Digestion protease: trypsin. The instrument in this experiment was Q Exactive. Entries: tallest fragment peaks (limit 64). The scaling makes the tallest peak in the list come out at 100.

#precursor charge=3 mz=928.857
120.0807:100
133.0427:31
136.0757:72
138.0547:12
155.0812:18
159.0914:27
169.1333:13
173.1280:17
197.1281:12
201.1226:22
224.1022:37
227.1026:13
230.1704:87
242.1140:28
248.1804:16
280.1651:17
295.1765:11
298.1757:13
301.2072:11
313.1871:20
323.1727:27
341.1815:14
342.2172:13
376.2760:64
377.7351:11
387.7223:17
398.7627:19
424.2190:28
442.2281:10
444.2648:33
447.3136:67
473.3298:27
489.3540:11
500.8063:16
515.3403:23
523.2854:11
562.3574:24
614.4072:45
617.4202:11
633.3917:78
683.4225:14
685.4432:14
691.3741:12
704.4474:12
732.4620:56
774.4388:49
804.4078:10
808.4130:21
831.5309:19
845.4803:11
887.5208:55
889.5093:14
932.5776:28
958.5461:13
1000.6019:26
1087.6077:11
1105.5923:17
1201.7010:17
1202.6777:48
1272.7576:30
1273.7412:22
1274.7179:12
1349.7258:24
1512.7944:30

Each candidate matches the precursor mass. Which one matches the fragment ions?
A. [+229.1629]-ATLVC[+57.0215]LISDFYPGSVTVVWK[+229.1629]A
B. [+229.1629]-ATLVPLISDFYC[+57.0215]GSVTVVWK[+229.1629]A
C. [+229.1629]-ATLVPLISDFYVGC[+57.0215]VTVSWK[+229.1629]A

A fits best. Ion types: b and y; matched: 15 for A, 8 for B and 5 for C.

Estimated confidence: 99%
Annotated peaks: F immonium 120.0807; C(cam) immonium 133.0427; Y immonium 136.0757; PG internal 155.0812; W immonium 159.0914; IS-CO internal 173.1280; IS internal 201.1226; PGS-H2O internal 224.1022; whole tag 230.1704; PGS internal 242.1140; b1 301.2072; PGSV internal 341.1815; PGSVT internal 442.2281; y2 447.3136; b3 515.3403; b4 614.4072; y3 633.3917; y4 732.4620; b5 774.4388; y5 831.5309; b6 887.5208; y6 932.5776; b7 1000.6019; b9 1202.6777; y10 1272.7576; b10 1349.7258; b11 1512.7944